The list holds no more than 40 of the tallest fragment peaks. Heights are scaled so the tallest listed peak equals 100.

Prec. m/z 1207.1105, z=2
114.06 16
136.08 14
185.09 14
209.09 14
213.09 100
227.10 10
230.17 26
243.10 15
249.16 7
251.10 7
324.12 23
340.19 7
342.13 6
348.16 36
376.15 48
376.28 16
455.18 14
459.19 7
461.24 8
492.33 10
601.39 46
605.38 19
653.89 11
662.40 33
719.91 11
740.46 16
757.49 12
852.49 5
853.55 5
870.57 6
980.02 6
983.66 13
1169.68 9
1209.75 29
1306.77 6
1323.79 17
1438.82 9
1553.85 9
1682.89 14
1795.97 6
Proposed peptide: (ac)-AEPDYIEDDNPELIRPQK(tmt) 0.99
PTMs: acetylation on the N-terminus and a TMT 6/10/11-plex tag on K18; Formula: C103[13C]4H166N25[15N]O37; Explained intensity: 84%; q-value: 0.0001; From protein: Protein FAM107B (FAM107B, Q9H098); Residues: 2-19; Measured neutral mass: 2412.206 Da
Peak labels: 114.06 = b1, 136.08 = imm(Y), 185.09 = internal-PD-CO, 209.09 = internal-EP-H2O, 213.09 = internal-PD, 227.10 = internal-EP, 230.17 = cleaved tag, 243.10 = b2, 324.12 = internal-EPD-H2O, 340.19 = internal-PEL, 342.13 = internal-EPD, 376.15 = internal-PDY, 376.28 = y1, 455.18 = b4, 601.39 = y3, 653.89 = y9-NH3²⁺, 662.40 = y9²⁺, 719.91 = y10²⁺, 740.46 = y4-NH3, 757.49 = y4, 853.55 = y5-NH3, 870.57 = y5, 980.02 = y14²⁺, 983.66 = y6, 1209.75 = y8, 1306.77 = y9-NH3, 1323.79 = y9, 1438.82 = y10, 1553.85 = y11, 1682.89 = y12, 1795.97 = y13

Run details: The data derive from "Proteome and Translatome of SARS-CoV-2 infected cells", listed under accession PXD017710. The sample was prepared from Homo sapiens. Conditions of this sample: run type: fraction series; material: cells; fraction: 1. The digestion used trypsin. Data were collected with HCD fragmentation on Q Exactive HF.